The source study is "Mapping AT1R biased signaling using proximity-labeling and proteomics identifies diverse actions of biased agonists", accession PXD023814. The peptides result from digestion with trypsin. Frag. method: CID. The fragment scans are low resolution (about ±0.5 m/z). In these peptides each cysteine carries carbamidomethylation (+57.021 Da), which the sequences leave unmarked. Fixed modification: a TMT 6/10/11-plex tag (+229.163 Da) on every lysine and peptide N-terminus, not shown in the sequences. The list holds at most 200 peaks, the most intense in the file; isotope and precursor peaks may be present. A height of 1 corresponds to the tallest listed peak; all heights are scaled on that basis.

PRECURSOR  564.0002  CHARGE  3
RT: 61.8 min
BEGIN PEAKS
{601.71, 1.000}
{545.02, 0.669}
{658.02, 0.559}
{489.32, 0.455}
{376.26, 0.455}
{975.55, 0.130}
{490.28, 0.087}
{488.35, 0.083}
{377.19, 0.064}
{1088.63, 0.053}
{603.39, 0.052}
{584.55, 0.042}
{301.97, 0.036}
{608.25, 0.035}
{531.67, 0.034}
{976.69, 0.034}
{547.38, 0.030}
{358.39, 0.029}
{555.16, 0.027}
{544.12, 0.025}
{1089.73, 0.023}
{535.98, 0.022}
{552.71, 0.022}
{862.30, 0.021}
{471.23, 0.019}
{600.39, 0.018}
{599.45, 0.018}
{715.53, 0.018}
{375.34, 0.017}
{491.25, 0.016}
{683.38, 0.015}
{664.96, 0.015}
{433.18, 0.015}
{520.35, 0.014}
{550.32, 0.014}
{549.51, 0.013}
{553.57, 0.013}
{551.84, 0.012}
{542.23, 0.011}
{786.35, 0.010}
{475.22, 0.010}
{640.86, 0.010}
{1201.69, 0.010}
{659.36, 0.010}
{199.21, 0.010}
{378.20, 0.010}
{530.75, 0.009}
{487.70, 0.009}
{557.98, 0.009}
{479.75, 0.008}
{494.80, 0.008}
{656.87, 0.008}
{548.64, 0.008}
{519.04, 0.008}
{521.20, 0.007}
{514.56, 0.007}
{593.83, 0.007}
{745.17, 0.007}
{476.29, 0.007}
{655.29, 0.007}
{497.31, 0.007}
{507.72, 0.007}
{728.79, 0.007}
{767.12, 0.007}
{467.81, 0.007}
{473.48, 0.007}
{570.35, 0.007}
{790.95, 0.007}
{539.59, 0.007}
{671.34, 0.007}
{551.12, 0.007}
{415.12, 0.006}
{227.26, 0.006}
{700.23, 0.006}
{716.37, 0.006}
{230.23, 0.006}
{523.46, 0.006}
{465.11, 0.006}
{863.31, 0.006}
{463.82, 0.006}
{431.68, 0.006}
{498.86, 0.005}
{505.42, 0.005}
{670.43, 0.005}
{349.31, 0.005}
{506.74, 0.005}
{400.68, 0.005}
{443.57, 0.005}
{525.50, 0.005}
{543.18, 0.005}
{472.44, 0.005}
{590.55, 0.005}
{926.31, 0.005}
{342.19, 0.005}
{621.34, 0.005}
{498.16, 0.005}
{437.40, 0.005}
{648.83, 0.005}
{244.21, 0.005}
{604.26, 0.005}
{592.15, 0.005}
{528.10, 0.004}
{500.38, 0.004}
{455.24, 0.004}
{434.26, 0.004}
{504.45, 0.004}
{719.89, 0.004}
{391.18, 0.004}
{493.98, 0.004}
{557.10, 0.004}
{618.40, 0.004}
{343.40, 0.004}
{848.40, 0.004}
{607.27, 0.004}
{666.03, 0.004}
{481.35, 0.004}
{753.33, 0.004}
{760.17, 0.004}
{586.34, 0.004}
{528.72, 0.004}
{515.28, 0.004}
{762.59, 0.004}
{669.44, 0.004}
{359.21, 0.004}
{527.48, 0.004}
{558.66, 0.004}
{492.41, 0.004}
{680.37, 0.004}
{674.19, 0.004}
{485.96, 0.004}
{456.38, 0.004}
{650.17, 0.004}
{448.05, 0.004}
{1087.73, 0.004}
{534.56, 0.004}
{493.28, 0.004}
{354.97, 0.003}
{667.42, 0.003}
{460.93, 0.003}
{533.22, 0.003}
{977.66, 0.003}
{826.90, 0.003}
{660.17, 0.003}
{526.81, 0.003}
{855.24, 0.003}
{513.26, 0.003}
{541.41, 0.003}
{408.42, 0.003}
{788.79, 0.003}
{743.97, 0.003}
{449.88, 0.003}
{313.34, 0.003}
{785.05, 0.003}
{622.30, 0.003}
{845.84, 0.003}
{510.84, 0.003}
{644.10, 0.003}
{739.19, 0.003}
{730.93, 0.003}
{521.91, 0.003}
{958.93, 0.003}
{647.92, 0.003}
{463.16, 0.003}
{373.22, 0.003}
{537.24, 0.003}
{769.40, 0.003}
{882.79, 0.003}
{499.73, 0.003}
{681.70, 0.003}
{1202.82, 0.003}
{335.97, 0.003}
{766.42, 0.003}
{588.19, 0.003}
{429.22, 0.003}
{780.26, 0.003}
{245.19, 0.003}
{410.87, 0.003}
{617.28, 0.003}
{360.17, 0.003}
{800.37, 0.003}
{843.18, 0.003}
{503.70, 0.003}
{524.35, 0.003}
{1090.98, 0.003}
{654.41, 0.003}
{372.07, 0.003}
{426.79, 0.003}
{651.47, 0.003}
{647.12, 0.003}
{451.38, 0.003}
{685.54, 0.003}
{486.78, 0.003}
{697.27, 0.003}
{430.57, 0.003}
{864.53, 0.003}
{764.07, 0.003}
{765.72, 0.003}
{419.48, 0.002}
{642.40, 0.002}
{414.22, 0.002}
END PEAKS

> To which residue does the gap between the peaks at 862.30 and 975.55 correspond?
The distance between the peaks is 113.25, which fits the residue mass of leucine or isoleucine (L/I), 113.08.

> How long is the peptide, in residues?
Its length is 10 residues.

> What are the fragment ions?
301.97 (y3^2+) | 376.26 (y1) | 377.19 (y1 isotope) | 488.35 (b6^2+) | 489.32 (y2) | 490.28 (y2 isotope) | 535.98 (b7-H2O^2+) | 545.02 (b7^2+) | 584.55 (y3-H2O) | 601.71 (b8^2+) | 658.02 (b9^2+) | 862.30 (b5) | 863.31 (b5 isotope) | 975.55 (b6) | 976.69 (b6 isotope) | 1088.63 (b7) | 1089.73 (b7 isotope)

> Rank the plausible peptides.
{"ICDDELILIK": 0.90, "MLEEEILNLK": 0.05}

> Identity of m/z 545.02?
At m/z 545.02 the ion is b7^2+, which denotes the first 7 residues (ICDDELI), charge 2+.

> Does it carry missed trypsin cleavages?
There are none.